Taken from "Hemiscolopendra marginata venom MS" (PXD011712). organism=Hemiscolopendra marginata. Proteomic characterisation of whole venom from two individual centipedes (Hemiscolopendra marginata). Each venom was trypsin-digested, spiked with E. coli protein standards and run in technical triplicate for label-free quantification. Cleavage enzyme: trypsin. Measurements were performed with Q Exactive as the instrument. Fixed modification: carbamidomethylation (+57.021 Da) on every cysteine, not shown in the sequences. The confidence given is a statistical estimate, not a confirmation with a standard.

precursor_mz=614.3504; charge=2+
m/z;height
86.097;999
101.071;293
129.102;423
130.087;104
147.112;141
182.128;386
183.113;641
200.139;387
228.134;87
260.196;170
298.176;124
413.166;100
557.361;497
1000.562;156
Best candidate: QVSDQLPSILK - 0.90
Modified residues: none
Monoisotopic mass: 1226.6871 Da
Precursor mass error: -0.7 ppm
Explained intensity: 77%
Protein match: Scol-DUF3472 (A0A646QFL5)
Residues: 411-421
Order taken from the database: Q1-V2, S3-L6, P7-I9
Marked peaks: y1 at 147.11; y2 at 260.20; y5 at 557.36; y9 at 1000.56; b2 at 228.13; y1-H2O at 129.10; y1-NH3 at 130.09; b4-NH3 at 413.17; a1 at 101.07; a2 at 200.14; int. LPS at 298.18; imm(L/I) at 86.10